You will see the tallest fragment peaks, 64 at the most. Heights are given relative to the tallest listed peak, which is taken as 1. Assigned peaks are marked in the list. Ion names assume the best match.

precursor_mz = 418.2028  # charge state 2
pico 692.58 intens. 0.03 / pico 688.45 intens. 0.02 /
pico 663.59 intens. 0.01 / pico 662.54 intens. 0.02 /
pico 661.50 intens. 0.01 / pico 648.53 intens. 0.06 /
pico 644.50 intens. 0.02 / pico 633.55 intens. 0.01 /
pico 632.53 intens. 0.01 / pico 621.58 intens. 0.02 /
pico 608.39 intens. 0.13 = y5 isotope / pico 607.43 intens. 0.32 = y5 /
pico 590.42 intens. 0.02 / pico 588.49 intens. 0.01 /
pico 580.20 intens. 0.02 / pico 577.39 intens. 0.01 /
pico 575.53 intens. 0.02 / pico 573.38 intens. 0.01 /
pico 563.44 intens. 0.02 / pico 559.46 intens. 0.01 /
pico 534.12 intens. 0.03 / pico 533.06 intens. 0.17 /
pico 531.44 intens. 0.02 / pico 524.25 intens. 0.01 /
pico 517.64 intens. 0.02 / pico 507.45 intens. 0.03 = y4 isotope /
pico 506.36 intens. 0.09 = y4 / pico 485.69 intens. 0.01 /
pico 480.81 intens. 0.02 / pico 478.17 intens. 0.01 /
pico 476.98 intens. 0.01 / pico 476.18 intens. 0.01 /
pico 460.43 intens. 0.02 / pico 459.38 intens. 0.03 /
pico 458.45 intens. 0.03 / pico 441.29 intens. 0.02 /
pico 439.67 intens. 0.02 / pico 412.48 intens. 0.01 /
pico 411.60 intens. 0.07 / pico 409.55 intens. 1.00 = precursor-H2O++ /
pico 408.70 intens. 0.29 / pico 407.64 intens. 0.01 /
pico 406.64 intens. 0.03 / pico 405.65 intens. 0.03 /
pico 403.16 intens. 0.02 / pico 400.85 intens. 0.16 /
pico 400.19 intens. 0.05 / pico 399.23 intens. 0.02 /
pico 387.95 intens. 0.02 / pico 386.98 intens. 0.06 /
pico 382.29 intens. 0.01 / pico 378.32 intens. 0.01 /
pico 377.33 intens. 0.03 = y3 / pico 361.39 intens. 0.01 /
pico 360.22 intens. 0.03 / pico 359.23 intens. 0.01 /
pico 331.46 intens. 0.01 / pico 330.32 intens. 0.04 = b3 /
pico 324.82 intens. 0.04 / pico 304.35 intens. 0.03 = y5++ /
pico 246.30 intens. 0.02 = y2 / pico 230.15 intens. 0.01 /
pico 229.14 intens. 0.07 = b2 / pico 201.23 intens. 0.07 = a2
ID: DLTEMAR
Assignment confidence: 98%
Not ruled out: none
PTMs: none; Elemental formula: C33H58N10O13S; Intensity explained: 52%; Bond coverage: 4 of 6; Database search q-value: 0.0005; Neutral mass: 834.391 Da

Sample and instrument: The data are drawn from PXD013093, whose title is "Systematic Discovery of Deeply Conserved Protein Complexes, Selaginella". The sample was taken from Selaginella moellendorffii. The sample: run type: fraction series; material: green tissue; extract: native protein extract, size exclusion chromatography; fraction: SEC fraction 23. The protease used was trypsin. Instrument = Orbitrap Fusion Lumos. Fragment masses are of low resolution, good to about 0.5 m/z.